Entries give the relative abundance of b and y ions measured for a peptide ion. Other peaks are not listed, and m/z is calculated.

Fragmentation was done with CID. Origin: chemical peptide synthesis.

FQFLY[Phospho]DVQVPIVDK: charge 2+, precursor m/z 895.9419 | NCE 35
262.140|2 y2+;276.134|6 b2+;361.208|7 y3+;423.203|7 b3+;536.287|3 b4+
571.345|100 y5+;670.413|24 y6+;684.844|1 y11++;758.378|24 y12++;779.316|8 b5+
798.472|16 y7+;822.408|5 y13++;993.412|15 b7+;1012.567|14 y9+;1121.470|18 b8+
1220.539|82 b9+;1255.597|26 y10+;1317.592|1 b10+;1368.681|13 y11+;1430.676|6 b11+
1515.750|21 y12+;1529.744|6 b12+;1644.771|3 b13+

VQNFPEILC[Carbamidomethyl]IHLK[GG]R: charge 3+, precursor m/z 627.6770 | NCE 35
228.134|9 b2+;342.177|5 b3+;390.746|1 y5++;470.761|1 y6++;489.246|8 b4+
527.303|2 y7++;530.341|1 y3+;583.845|3 y8++;648.366|1 y9++;667.400|2 y4+
696.893|84 y10++;770.427|14 y11++;827.448|52 y12++;828.425|100 b7+;891.478|1 y13++
940.515|1 y6+

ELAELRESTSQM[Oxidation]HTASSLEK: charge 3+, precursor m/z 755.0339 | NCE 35
389.239|5 y3+;436.727|15 y8++;476.271|5 y4+;510.245|20 y9++;515.264|10 b9++
556.298|10 b5+;563.304|20 y5+;617.790|15 y11++;622.810|25 b11++;634.341|50 y6+
668.314|15 y12++;696.327|10 b12++;712.399|55 b6+;735.388|70 y7+;764.857|10 b13++
815.380|30 b14++;841.441|15 b7+;850.899|10 b15++;854.402|25 y15++;872.447|45 y8+
894.415|10 b16++;910.944|45 y16++;928.473|25 b8+;937.931|10 b17++;975.465|25 y17++
994.473|30 b18++;1010.984|75 y18++;1019.483|15 y9+;1029.521|20 b9+;1058.994|100 b19++
1116.553|10 b10+;1234.573|10 y11+;1244.612|15 b11+;1391.647|10 b12+

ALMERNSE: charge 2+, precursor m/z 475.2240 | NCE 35
148.060|5 y1+;185.128|27 b2+;235.092|6 y2+;316.169|6 b3+;349.135|2 y3+
383.163|56 y6++;401.697|11 b7++;439.705|10 y7++;445.212|5 b4+;505.237|12 y4+
601.313|5 b5+;634.279|38 y5+;715.356|9 b6+;765.320|100 y6+;802.388|17 b7+

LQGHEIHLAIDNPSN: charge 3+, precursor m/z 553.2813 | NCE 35
299.171|2 b3+;317.146|5 y3+;408.212|2 b7++;464.754|4 b8++;500.272|20 b9++
565.273|1 b5+;614.328|3 b11++;671.349|33 b12++;719.875|6 b13++;763.392|100 b14++
772.876|1 y14++

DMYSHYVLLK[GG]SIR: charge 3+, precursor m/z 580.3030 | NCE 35
175.119|5 y1+;247.075|8 b2+;288.203|9 y2+;309.190|11 y4++;365.732|37 y5++
375.235|47 y3+;410.138|2 b3+;422.274|28 y6++;448.684|4 b7++;471.808|4 y7++
497.170|1 b4+;505.226|12 b8++;553.340|5 y8++;561.768|27 b9++;617.373|59 y4+
621.870|16 y9++;634.229|2 b5+;665.385|16 y10++;682.837|8 b10++;726.353|3 b11++
730.457|30 y5+;746.917|100 y11++;782.895|2 b12++;797.292|8 b6+;812.437|6 y12++
843.541|19 y6+;896.361|31 b7+;942.609|2 y7+;1009.445|28 b8+;1105.673|2 y8+
1122.529|18 b9+

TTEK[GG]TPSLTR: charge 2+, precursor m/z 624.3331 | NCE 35
203.103|2 b2+;276.167|9 y2+;332.145|2 b3+;386.695|2 b6++;389.251|4 y3+
458.764|8 y7++;476.283|7 y4+;523.285|34 y8++;537.277|2 b9++;573.336|100 y5+
574.283|48 b4+;674.383|59 y6+;675.331|47 b5+;772.384|1 b6+;859.416|2 b7+
916.521|22 y7+;972.500|6 b8+;1045.564|9 y8+;1073.547|4 b9+

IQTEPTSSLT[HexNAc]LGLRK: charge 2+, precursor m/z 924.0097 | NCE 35
303.214|4 y2+;343.198|18 b3+;416.298|4 y3+;472.240|27 b4+;473.319|59 y4+
502.311|62 y7++;545.827|2 y8++;586.404|51 y5+;589.343|3 y9++;639.867|40 y10++
670.341|13 b6+;688.393|43 y11++;752.914|13 y12++;757.373|28 b7+;803.438|53 y13++
844.405|18 b8+;850.957|18 b14++;867.468|30 y14++;890.531|32 y6+;957.489|29 b9+
1003.615|4 y7+;1090.647|2 y8+;1177.679|3 y9+;1261.616|6 b10+;1278.726|8 y10+
1375.779|100 y11+;1431.721|1 b12+;1504.822|11 y12+;1605.869|20 y13+;1700.906|2 b14+

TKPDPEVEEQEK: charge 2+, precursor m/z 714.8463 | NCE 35
230.150|12 b2+;442.230|19 b4+;494.235|6 y8++;533.257|3 y4+;600.275|37 y10++
662.299|3 y5+;664.322|3 y11++;668.325|2 b6+;761.368|3 y6+;767.393|1 b7+
896.436|3 b8+;987.463|56 y8+;1025.479|2 b9+;1102.490|2 y9+;1199.543|100 y10+
1282.580|2 b11+

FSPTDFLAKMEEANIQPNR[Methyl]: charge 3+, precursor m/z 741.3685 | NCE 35
235.108|6 b2+;400.230|83 y3+;413.730|6 y7++;528.289|100 y4+;548.235|6 b5+
608.293|6 y10++;634.305|8 b11++;641.373|22 y5+;672.340|14 y11++;695.304|8 b6+
698.826|14 b12++;707.859|19 y12++;755.416|25 y6+;764.401|14 y13++;791.366|36 b14++
808.388|8 b7+;826.453|14 y7+;837.935|22 y14++;847.908|75 b15++;879.425|11 b8+
895.449|11 y15++;911.938|69 b16++;945.973|6 y16++;955.496|6 y8+;994.499|94 y17++
1007.520|6 b9+;1017.485|8 b18++;1038.015|8 y18++;1267.603|3 b11+;1396.645|3 b12+
1467.682|3 b13+